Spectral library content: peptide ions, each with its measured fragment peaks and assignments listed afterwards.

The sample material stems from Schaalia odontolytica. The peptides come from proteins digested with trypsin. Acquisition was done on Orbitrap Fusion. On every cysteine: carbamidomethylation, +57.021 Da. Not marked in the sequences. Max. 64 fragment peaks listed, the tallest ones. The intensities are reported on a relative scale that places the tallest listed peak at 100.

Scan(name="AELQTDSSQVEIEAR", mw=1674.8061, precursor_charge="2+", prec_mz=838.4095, productMz=[120.080, 131.118, 136.075, 147.076, 171.112, 173.091, 175.118, 185.128, 187.107, 197.128, 201.087, 225.123, 242.149, 246.155, 279.133, 283.129, 298.176, 314.170, 331.198, 343.197, 375.198, 442.228, 459.219, 462.257, 479.249, 488.282, 543.278, 546.251, 599.312, 617.326, 703.336, 716.392, 729.354, 729.360, 756.388, 808.419, 811.392, 811.396, 820.391, 831.401, 844.453, 902.437, 915.440, 931.485, 991.503, 1001.501, 1018.515, 1053.562, 1106.527, 1133.541, 1193.563, 1216.571, 1216.594, 1234.590, 1264.617, 1326.623, 1344.637, 1344.659, 1345.618, 1362.636, 1362.647, 1393.628, 1440.703, 1457.723], intensity=[2, 3, 3, 2, 2, 6, 5, 2, 2, 2, 21, 3, 14, 8, 3, 2, 2, 7, 3, 2, 12, 3, 2, 2, 6, 11, 2, 9, 3, 22, 6, 15, 2, 2, 2, 2, 3, 5, 2, 3, 11, 10, 2, 26, 3, 2, 44, 2, 4, 63, 7, 5, 3, 100, 5, 5, 22, 2, 9, 4, 16, 2, 5, 4], annotation=["", "", "", "", "", "a2", "y1", "", "", "", "b2", "", "internal-LQ", "y2", "", "", "", "b3", "", "internal-LQT", "y3", "b4", "", "", "", "y4", "b5", "", "y5-18", "y5", "", "y6", "", "y13-18^2", "", "", "", "", "", "", "y7", "", "", "y8", "", "", "y9", "", "", "y10", "", "y11-18", "", "y11", "", "", "y12-18", "", "y12-17", "", "y12", "", "", "y13-18"])
Estimated probability: 99%